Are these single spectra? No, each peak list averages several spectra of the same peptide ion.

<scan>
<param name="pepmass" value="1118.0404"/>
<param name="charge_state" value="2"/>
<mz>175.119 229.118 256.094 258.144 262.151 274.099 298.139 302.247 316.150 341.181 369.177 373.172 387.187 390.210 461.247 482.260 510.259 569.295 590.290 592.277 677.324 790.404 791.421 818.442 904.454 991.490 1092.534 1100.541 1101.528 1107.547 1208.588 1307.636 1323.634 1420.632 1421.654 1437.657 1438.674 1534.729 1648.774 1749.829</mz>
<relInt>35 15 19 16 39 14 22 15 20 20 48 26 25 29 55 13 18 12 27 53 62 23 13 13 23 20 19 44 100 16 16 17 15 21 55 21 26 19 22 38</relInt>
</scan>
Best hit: LDSAIANLNN[Deamidated]TTTN[Deamidated]LSEAQSR, 90%; alternatively LDSAIANLN[Deamidated]NTTTN[Deamidated]LSEAQSR, 5%
Modifications: deamidation on N10 and deamidation on N14 | Chemical formula: C90H151N27O39 | Intensity explained: 48%
Interpreted peaks (top candidate):
  175.119 y1
  229.118 b2
  256.094 internal DSA-H2O
  262.151 y2
  274.099 internal DSA
  298.139 b3-H2O
  316.150 b3
  369.177 b4-H2O
  387.187 b4
  390.210 y3
  461.247 y4
  482.260 b5-H2O
  590.290 y5
  677.324 y6
  790.404 y7
  1208.588 y11
  1420.632 y13-NH3
  1437.657 y13
  1438.674 y13 13C

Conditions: Sampled organism(s): Escherichia coli. Method used for fragmentation: HCD.